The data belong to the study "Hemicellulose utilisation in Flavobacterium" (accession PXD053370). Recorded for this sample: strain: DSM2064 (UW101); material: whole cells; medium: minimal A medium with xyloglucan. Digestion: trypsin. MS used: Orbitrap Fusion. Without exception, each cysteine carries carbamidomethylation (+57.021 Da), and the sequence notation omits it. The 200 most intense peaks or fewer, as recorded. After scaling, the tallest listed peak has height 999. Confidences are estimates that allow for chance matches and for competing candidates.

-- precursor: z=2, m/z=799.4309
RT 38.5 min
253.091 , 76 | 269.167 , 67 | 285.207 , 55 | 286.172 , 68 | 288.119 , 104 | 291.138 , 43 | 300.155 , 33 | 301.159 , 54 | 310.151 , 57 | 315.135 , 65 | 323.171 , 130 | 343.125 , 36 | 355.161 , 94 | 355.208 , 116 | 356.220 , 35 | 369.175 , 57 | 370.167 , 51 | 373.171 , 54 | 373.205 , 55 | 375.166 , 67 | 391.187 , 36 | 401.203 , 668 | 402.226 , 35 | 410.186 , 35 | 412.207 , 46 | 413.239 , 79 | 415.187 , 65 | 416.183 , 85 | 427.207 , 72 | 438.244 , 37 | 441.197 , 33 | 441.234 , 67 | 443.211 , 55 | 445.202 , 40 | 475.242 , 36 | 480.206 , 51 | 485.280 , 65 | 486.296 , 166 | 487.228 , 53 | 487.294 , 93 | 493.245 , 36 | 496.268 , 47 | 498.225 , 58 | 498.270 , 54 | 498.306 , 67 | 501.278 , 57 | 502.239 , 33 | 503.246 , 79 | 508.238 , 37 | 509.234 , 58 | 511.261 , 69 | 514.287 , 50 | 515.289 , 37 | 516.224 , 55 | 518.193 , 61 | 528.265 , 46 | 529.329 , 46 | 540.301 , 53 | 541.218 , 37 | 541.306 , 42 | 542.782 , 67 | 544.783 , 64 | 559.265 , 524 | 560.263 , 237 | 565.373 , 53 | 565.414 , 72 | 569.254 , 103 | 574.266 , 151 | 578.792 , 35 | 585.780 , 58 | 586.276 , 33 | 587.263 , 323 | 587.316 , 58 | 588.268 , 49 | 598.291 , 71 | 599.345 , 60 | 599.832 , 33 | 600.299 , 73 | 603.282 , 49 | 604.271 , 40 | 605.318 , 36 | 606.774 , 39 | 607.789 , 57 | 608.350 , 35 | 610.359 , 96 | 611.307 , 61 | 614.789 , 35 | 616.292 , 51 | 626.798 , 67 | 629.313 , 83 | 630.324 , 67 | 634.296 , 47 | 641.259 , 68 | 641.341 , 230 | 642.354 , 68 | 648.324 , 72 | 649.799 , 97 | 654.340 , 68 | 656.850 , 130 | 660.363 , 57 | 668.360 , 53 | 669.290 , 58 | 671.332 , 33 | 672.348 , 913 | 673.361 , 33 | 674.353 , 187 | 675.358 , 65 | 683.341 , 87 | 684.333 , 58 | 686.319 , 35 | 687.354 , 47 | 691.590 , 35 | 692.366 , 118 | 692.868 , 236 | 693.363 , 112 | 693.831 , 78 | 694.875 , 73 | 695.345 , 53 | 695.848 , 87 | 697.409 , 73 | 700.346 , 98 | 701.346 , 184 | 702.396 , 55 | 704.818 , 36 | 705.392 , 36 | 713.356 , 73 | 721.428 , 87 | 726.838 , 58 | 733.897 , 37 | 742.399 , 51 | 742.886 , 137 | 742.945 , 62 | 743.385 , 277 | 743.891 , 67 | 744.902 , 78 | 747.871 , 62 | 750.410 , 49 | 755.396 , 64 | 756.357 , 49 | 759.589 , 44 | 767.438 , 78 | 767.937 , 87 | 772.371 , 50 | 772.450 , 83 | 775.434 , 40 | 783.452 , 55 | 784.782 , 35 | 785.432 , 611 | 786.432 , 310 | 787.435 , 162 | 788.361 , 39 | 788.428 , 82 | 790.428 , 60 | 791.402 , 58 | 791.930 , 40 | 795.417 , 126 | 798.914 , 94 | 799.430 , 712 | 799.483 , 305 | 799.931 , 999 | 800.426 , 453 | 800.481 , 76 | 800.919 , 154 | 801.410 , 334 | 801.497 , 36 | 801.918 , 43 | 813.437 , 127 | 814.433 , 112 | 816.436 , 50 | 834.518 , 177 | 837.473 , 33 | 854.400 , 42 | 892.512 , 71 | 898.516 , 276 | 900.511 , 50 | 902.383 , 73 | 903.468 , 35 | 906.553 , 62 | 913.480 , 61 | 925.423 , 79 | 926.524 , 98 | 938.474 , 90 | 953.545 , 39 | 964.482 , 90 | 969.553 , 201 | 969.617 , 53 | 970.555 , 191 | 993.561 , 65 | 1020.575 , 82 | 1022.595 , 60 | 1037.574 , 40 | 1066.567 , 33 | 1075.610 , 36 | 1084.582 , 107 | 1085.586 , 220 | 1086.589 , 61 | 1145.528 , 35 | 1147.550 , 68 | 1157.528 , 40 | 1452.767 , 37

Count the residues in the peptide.
Number of residues: 15.

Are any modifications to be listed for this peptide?
Yes, modified as follows: oxidation on M12.

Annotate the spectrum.
286.17 is b3 | 288.12 is int TAD | 300.16 is int ADI | 355.21 is y3 | 373.21 is a4 | 401.20 is b4 | 413.24 is int IDAI | 438.24 is y4-CH4SO | 485.28 is y9++ | 502.24 is y4 | 514.29 is b5 | 559.27 is y5 | 560.26 is y5 13C | 608.35 is y6-CH4SO | 611.31 is b6-H2O | 629.31 is b6 | 656.85 is y12++ | 660.36 is y13-CH4SO++ | 672.35 is y6 | 692.37 is y13++ | 700.35 is b7 | 742.89 is y14++ | 767.44 is precursor-CH4SO++ | 767.94 is precursor-CH4SO++ 13C | 785.43 is y7 | 786.43 is y7 13C | 787.44 is y7 13C2 | 790.43 is precursor-H2O++ | 795.42 is b8-H2O | 799.43 is precursor++ | 799.93 is precursor++ 13C | 800.43 is precursor++ 13C2 | 813.44 is b8 | 814.43 is b8 13C | 834.52 is y8-CH4SO | 898.52 is y8 | 926.52 is b9 | 969.55 is y9 | 970.56 is y9 13C | 1020.58 is y10-CH4SO | 1066.57 is y10-H2O | 1084.58 is y10

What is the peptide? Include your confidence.
ITADIDAIILGM(ox)HAK
Assignment confidence: 0.99